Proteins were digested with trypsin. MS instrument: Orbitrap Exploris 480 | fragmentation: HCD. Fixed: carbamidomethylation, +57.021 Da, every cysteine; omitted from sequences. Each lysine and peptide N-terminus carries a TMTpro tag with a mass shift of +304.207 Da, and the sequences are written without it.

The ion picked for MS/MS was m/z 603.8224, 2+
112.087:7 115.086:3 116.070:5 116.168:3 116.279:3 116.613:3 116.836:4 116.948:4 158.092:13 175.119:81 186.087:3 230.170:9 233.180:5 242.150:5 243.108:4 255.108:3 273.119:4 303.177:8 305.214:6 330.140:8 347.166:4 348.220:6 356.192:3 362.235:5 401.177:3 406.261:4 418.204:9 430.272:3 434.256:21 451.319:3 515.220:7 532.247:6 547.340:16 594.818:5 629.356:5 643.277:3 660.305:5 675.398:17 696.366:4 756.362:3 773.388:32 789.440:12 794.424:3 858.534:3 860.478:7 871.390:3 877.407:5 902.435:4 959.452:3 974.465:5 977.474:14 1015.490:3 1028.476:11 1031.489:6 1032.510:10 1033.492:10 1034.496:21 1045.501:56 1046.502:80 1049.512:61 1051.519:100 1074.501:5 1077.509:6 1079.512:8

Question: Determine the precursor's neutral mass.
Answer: From (m/z − 1.00728) × 2 we get 1205.630 Da.

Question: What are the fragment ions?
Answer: 112.087 (Imm-R-NH3) | 158.092 (y1-NH3) | 175.119 (y1) | 243.108 (internal NAG) | 273.119 (y2-NH3) | 305.214 (tag ion) | 330.140 (y3-NH3) | 347.166 (y3) | 356.192 (internal LQN) | 401.177 (y4-NH3) | 406.261 (a1) | 418.204 (y4) | 434.256 (b1) | 515.220 (y5-NH3) | 532.247 (y5) | 547.340 (b2) | 594.818 (p-H2O(2+)) | 643.277 (y6-NH3) | 660.305 (y6) | 675.398 (b3) | 756.362 (y7-NH3) | 773.388 (y7) | 789.440 (b4) | 860.478 (b5)

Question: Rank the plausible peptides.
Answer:
#1 ELQNAGDR [confident]

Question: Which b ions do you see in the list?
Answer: b1, b2, b3, b4 and b5.

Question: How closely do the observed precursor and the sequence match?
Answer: Taking 603.8235 as the calculated m/z, the error equals -1.9 ppm.

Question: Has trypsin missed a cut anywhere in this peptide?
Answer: No.

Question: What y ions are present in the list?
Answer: y1, y3, y4, y5, y6 and y7.